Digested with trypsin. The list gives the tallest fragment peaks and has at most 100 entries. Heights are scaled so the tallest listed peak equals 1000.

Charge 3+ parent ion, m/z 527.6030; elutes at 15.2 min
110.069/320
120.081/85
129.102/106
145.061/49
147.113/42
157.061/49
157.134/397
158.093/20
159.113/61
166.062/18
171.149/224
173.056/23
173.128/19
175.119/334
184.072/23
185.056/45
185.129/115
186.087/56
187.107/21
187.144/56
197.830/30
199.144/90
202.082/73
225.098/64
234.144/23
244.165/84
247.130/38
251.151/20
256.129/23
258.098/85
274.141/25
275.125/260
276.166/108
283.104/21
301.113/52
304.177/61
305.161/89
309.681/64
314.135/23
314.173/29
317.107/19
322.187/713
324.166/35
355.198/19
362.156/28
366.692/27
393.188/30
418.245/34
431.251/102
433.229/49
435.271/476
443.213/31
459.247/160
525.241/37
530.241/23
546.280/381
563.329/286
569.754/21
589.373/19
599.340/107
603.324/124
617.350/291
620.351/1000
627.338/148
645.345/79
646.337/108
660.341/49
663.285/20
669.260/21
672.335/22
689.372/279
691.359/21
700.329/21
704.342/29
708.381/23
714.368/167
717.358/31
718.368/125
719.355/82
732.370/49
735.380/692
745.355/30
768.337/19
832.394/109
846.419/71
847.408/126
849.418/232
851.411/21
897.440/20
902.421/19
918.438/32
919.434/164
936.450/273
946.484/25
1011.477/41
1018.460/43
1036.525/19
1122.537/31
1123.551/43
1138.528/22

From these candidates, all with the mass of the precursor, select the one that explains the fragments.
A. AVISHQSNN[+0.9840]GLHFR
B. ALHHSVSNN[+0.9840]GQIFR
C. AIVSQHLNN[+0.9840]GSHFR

It's B: ALHHSVSNN[+0.9840]GQIFR.

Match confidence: almost certain, 99%
Assignments: 175.119: y1, 435.271: y3, 563.329: y4, 620.351: y5, 735.380: y6, 849.418: y7, 936.450: y8, 185.129: b2, 322.187: b3, 459.247: b4, 546.280: b5, 645.345: b6, 732.370: b7, 366.692: b7^2, 846.419: b8, 1018.460: b10, 158.093: y1-NH3, 305.161: y2-NH3, 418.245: y3-NH3, 603.324: y5-NH3, 832.394: y7-NH3, 918.438: y8-H2O, 919.434: y8-NH3, 304.177: b3-H2O, 627.338: b6-H2O, 314.173: b6-H2O^2, 714.368: b7-H2O, 157.134: a2, 431.251: a4, 617.350: a6, 145.061: internal N[+0.9840]G-CO, 159.113: internal SV-CO, 173.056: internal N[+0.9840]G, 184.072: internal SN-H2O, 186.087: internal GQ, 187.107: internal SV, 202.082: internal SN, 225.098: internal HS, 247.130: internal HH-CO, 251.151: internal LH, 256.129: internal SVS-H2O, 274.141: internal SVS, 275.125: internal HH, 301.113: internal N[+0.9840]GQ, 317.107: internal SNN[+0.9840], 324.166: internal HSV, 362.156: internal HHS, 110.069: imm. H, 120.081: imm. F